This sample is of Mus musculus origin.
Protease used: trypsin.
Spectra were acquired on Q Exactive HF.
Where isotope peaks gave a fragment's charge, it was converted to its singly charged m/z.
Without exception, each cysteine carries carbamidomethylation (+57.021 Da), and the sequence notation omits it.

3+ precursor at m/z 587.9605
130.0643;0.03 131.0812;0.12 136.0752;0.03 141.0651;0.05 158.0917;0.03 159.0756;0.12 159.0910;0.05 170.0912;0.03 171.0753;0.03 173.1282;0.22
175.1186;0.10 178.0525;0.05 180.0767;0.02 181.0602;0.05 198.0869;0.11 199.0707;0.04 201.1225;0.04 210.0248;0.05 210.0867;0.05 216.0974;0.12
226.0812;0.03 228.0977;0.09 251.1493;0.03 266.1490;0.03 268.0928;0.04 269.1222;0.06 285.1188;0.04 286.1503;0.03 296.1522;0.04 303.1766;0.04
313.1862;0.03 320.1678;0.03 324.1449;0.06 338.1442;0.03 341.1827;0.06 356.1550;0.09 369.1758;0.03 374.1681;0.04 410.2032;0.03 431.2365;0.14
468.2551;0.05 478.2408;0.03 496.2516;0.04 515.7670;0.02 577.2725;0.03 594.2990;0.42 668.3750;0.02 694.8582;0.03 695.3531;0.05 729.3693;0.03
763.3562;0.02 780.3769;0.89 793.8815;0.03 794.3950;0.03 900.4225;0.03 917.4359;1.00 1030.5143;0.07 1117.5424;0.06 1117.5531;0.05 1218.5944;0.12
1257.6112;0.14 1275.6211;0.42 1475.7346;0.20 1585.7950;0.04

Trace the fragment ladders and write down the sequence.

In neutral form, the 3+ precursor at m/z 587.9605 has a mass of 1760.860 Da.

y series from the C-terminal end, starting value H2O + H+ (19.018):
y1 175.1186: +156.1008 = R
y2 303.1766: +128.0580 = Q
y3 431.2365: +128.0599 = Q
y4 594.2990: +163.0625 = Y
y5 780.3769: +186.0779 = W
y6 917.4359: +137.0590 = H
y7 1030.5143: +113.0784 = L/I
y8 1117.5531: +87.0388 = S
y9 1218.5944: +101.0413 = T
y10 1275.6211: +57.0267 = G
y12 1475.7346: +200.1135 = perhaps L/I + S, or T + V (order unknown)
Last y ion to whole peptide (MH+): 286.13 = a gap (residues unknown)

b-ion series, N-terminus onward, starting at 1.007 (a proton):
b2 159.0756: +158.0683 = perhaps A + S, or G + T (order unknown)
b4 374.1681: +215.0925 = perhaps N + T, or Q + S (order unknown)

The complement of y 1475.7346 lies 128.06 from b 159.0756: Q
The complement of y 1475.7346 lies 87.03 from b 374.1681: S
The complement of y 1275.6211 lies 113.09 from b 374.1681: L/I

These singly charged ions give only part of the sequence: [gap 158.0683]QSLGTSLHWYQQR. Any L could be I.

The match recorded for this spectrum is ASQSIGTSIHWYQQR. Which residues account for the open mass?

158.0683 = AS (calculated 158.069)
The whole peptide comes to 1760.859 Da, against 1760.860 measured.

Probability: 0.99
Peak annotations:
131.0812 a2
136.0752 immonium Y
141.0651 b2-18
158.0917 y1-17
159.0756 b2
159.0910 immonium W
173.1282 int. SI-28
175.1186 y1
198.0869 int. SQ-18
201.1225 int. SI
216.0974 int. SQ
251.1493 int. IH
269.1222 b3-18
286.1503 y2-17
296.1522 int. HW-28
303.1766 y2
324.1449 int. HW
356.1550 b4-18
374.1681 b4
431.2365 y3
515.7670 y7^2
577.2725 y4-17
594.2990 y4
694.8582 y11^2
729.3693 y12-18^2
763.3562 y5-17
780.3769 y5
793.8815 y13-17^2
917.4359 y6
1030.5143 y7
1117.5531 y8
1218.5944 y9
1257.6112 y10-18
1275.6211 y10
1475.7346 y12
1585.7950 y13-18